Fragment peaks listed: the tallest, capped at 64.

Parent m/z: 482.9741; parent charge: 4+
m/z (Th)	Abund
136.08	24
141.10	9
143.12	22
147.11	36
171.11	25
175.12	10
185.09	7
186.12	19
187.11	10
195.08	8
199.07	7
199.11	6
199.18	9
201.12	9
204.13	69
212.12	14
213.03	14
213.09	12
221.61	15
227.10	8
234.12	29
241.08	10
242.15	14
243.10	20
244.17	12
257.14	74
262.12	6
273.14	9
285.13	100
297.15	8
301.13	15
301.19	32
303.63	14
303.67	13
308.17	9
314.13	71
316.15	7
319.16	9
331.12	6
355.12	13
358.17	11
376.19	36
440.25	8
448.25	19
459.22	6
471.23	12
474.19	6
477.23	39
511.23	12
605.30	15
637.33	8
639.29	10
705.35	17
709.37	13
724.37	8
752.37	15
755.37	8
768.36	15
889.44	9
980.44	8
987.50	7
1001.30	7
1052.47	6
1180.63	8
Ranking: {"HFPEAGIHYPDSTTGDGK": "99%"}
Calculated monoisotopic mass: 1927.8701 Da; Share of listed intensity explained: 59%; From protein: NADH dehydrogenase [ubiquinone] 1 alpha subcomplex subunit 10, mitochondrial (NDUFA10, O95299); Residues: 85-102; Observed mass: 1927.867 Da; Order not fixed by the main ion series: H1-F2, P3-E4, A5-G6, Y9-T13
Annotated peaks:
- 285.13: b2
- 257.14: a2
- 204.13: y2
- 477.23: y5
- 147.11: y1
- 376.19: y4
- 171.11: int. GI
- 136.08: imm(Y)
- 143.12: int. GI-CO
- 186.12: y2-H2O
- 301.13: int. HY
- 752.37: b7
- 605.30: int. PEAGIH
- 768.36: b14-H2O^2
- 242.15: int. AGI
- 511.23: b4
- 471.23: int. GIHY
- 213.09: int. PD
- 358.17: y4-H2O
- 187.11: y2-NH3
- 639.29: b6
- 273.14: int. HY-CO
- 319.16: y3
- 889.44: b8
- 297.15: b8^3
- 724.37: a7
- 227.10: int. PE
- 185.09: int. PD-CO
- 199.11: int. PE-CO
- 459.22: y5-H2O

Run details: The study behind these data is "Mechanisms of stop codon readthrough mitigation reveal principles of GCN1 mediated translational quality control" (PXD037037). The study covers Caenorhabditis elegans and Homo sapiens. Proteins were digested with trypsin. Which instrument and fragmentation? Q Exactive HF and HCD.